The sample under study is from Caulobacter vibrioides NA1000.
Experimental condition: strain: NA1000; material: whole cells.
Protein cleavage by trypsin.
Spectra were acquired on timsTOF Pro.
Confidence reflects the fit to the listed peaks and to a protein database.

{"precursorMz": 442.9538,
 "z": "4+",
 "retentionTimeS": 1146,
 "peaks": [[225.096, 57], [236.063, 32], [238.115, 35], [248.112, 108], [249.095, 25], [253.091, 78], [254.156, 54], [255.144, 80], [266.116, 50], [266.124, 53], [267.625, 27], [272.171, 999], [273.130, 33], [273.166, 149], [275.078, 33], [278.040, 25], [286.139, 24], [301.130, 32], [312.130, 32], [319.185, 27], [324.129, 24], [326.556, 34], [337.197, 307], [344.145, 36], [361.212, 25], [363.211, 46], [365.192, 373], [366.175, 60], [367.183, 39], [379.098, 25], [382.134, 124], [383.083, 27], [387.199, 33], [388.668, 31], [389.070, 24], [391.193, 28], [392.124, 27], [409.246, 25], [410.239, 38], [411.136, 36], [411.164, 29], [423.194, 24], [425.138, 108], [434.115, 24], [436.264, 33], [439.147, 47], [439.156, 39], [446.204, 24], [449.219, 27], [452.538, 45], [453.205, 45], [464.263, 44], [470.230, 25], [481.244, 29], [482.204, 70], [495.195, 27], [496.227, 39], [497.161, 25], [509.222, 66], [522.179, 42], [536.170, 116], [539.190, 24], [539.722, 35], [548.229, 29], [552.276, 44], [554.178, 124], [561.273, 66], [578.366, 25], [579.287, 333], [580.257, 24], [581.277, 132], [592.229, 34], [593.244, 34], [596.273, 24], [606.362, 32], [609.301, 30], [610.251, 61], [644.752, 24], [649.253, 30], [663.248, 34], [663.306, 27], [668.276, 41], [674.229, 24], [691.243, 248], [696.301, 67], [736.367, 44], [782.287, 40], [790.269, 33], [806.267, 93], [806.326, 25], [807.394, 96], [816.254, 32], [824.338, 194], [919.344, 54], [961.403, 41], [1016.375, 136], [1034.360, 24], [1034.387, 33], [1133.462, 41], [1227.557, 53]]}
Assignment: HAGVVDLDHEDGHDPR [very strong, 99%]
Error: -3.6 ppm; Bonds covered: 9 of 15; Protein match: 2'-deoxycytidine 5'-triphosphate deaminase (CCNA_02320, A0A0H3C8S3)
Matched peaks: b3-H2O = 248.11; y2-NH3 = 255.14; b3 = 266.12; y2 = 272.17; a4 = 337.20; int DLD = 344.15; b4 = 365.19; int LDH = 366.18; int DHE = 382.13; y3 = 387.20; int DGHD = 425.14; a5 = 436.26; int HEDG = 439.16; b5 = 464.26; int DHED = 497.16; b6-H2O = 561.27; b6 = 579.29; y5 = 581.28; y6 = 696.30; b8 = 807.39